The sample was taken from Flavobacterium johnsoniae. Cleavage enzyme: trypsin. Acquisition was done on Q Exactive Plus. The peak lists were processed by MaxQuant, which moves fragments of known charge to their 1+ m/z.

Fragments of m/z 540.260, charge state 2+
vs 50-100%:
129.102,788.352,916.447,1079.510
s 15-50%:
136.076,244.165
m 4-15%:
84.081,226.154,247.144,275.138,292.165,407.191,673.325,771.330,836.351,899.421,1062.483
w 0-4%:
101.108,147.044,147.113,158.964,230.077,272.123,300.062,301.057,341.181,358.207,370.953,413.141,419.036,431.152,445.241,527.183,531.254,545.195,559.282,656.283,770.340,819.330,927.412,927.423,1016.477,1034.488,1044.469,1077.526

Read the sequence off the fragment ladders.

At charge 2+, a precursor m/z of 540.260 gives a neutral mass of 1078.505 Da.

y series, C-terminal residue first, counted from water plus a proton (19.018):
y1 147.113: +128.095 = K
y2 244.165: +97.052 = P
y3 358.207: +114.042 = N
y4 445.241: +87.034 = S
y5 559.282: +114.041 = N
y6 673.325: +114.043 = N
y7 788.352: +115.027 = D
y8 916.447: +128.095 = K
Last y -> MH+ (whole peptide): 163.07 = Y

b ions: N-terminus first, starting mass one proton (1.007):
b2 292.165: +291.158 = a mass that would fit K + Y
b3 407.191: +115.026 = D
b? 836.351: +429.160 = a gap (residues unknown)
MH+ less water exceeds the last b ion by 225.15, corresponding to a mass that would fit K + P

Result: YKDNNSNPK, 1078.504 Da (calculated).

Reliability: 0.99
Assignments: 129.102: y(1)-H2O | 788.352: y(7) | 1079.510: precursor | 916.447: y(8) | 136.076: immonium Y | 244.165: y(2) | 673.325: y(6) | 84.081: immonium K-NH3 | 899.421: y(8)-NH3 | 292.165: b(2) | 836.351: b(7) | 771.330: y(7)-NH3 | 226.154: y(2)-H2O | 275.138: b(2)-NH3 | 407.191: b(3) | 445.241: y(4) | 147.113: y(1) | 358.207: y(3) | 559.282: y(5) | 531.254: precursor-H2O^2 | 341.181: y(3)-NH3 | 101.108: immonium K | 230.077: internal-DN | 431.152: internal-DNNS | 770.340: y(7)-H2O | 819.330: b(7)-NH3